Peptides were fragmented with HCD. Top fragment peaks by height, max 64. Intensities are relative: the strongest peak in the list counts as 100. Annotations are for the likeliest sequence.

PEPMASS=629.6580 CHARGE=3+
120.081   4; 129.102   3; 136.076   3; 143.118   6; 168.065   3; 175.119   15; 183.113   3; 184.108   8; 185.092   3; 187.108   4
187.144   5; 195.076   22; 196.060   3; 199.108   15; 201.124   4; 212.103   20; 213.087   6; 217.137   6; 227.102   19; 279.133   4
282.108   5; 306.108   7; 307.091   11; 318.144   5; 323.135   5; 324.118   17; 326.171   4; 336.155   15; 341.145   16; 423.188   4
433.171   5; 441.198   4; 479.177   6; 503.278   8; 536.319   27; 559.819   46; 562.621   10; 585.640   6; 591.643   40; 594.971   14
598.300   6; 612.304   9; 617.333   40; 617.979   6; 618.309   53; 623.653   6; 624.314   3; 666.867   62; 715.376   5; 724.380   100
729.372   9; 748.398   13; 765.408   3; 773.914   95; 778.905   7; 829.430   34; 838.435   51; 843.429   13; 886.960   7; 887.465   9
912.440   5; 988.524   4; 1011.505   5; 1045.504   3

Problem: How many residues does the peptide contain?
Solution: 16 residues in total.

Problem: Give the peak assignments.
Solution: y1 at 175.119, y4 at 536.319, y6 at 748.398, y8++ at 503.278, y9++ at 559.819, y10++ at 617.333, y11++ at 666.867, y12++ at 724.380, y13++ at 773.914, y14++ at 838.435, y15++ at 886.960, y15+++ at 591.643, b2 at 212.103, b3 at 341.145, y7-NH3 at 887.465, y8-NH3 at 988.524, y12-H2O++ at 715.376, y13-NH3++ at 765.408, y14-H2O++ at 829.430, b2-NH3 at 195.076, b3-H2O at 323.135, b3-NH3 at 324.118, b4-NH3 at 423.188, a2 at 184.108, precursor-H2O+++ at 623.653, int. PD-CO at 185.092, int. PE-CO at 199.108, int. PD at 213.087, int. PE at 227.102, int. PEV at 326.171, int. PEVD at 441.198, imm F at 120.081

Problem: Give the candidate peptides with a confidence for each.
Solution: NPEVDVDITRPDTFIR (99%)